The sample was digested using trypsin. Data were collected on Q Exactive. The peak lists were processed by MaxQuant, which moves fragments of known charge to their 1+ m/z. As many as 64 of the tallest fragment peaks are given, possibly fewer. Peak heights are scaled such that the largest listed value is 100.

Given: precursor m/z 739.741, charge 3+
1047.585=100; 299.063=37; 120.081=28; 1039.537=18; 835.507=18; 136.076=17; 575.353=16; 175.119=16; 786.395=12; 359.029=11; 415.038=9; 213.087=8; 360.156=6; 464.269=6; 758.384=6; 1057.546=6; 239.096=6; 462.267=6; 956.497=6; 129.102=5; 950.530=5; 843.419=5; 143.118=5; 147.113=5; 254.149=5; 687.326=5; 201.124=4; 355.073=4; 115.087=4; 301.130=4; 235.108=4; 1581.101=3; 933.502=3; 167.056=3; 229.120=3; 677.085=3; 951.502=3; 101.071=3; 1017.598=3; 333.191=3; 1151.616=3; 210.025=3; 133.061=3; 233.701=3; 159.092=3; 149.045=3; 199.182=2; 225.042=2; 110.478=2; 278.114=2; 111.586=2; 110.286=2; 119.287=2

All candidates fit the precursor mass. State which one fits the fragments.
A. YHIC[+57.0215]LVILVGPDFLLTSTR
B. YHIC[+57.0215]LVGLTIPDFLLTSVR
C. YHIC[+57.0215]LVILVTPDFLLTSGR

Candidate B. Matches among the b and y ions: 4 for A, 12 for B and 4 for C.

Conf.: 99%
Marked peaks: immonium F = 120.08 | immonium Y = 136.08 | y1 = 175.12 | int. PD = 213.09 | b2 = 301.13 | int. PDF = 360.16 | y4 = 462.27 | y5 = 575.35 | b5 = 687.33 | b6 = 786.40 | y7 = 835.51 | b7 = 843.42 | y8-NH3 = 933.50 | y8 = 950.53 | b8 = 956.50 | b9-H2O = 1039.54 | y9 = 1047.59 | b9 = 1057.55